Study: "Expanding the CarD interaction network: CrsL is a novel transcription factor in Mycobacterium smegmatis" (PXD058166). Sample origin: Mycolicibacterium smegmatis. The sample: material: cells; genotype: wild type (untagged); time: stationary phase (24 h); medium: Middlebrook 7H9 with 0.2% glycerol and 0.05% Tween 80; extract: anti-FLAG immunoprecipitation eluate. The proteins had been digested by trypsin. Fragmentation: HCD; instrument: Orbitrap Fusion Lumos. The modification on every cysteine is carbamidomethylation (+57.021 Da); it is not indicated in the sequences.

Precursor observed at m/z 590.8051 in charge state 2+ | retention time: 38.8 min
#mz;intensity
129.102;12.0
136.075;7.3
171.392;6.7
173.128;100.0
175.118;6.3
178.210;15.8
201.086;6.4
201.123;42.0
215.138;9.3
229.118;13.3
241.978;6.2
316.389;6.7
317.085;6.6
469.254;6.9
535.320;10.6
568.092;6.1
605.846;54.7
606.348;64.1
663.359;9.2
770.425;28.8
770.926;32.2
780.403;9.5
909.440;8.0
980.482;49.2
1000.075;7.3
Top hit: TVAENMGFALK - 90%
Theoretical neutral mass: 1179.5958 Da; Error: -0.1 ppm; Matched intensity: 45%; Bond coverage: 4 of 10; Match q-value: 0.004; Protein: Trehalose import ATP-binding protein SugC (MSMEI_5420, I7GEG9); Neutral mass: 1179.596 Da; Order taken from the database: T1-V2, N5-M6, G7-K11
Fragment ions: 535.320 y5, 780.403 y7, 909.440 y8, 980.482 y9, 201.123 b2, 129.102 y1-H2O, 173.128 a2, 201.086 AE internal